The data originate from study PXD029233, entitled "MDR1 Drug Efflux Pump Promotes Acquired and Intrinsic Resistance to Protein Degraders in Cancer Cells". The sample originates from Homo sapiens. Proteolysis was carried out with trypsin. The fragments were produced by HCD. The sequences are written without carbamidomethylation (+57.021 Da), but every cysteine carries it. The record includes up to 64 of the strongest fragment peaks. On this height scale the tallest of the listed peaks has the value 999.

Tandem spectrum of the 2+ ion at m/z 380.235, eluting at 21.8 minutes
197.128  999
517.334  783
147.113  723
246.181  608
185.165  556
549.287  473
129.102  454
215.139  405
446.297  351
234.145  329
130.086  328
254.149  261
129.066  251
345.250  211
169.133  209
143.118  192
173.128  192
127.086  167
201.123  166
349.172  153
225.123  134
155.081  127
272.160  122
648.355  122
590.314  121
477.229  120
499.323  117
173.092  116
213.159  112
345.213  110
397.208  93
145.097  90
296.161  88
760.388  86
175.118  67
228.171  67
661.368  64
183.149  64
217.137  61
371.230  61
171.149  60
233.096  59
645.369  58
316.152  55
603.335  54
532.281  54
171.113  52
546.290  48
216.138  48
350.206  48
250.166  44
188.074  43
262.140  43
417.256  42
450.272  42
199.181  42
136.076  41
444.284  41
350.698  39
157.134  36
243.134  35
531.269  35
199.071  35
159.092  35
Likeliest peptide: EIATVVK, near certain
Intensity explained: 45%; Cleavages seen: 5 of 6; Protein match: Aspartate aminotransferase, mitochondrial (GOT2, P00505); Residues the ladder does not order: E1-I2
Identified fragments:
- y1-H2O, 129.102
- y1-NH3, 130.086
- y1, 147.113
- a2, 215.139
- b2-H2O, 225.123
- y2-H2O, 228.171
- b2, 243.134
- y2, 246.181
- y5-H2O++, 250.166
- int(ATV-H2O), 254.149
- int(ATV), 272.160
- b3-H2O, 296.161
- y3, 345.250
- precursor-H2O++, 371.230
- b4-H2O, 397.208
- y4, 446.297
- y5-H2O, 499.323
- y5, 517.334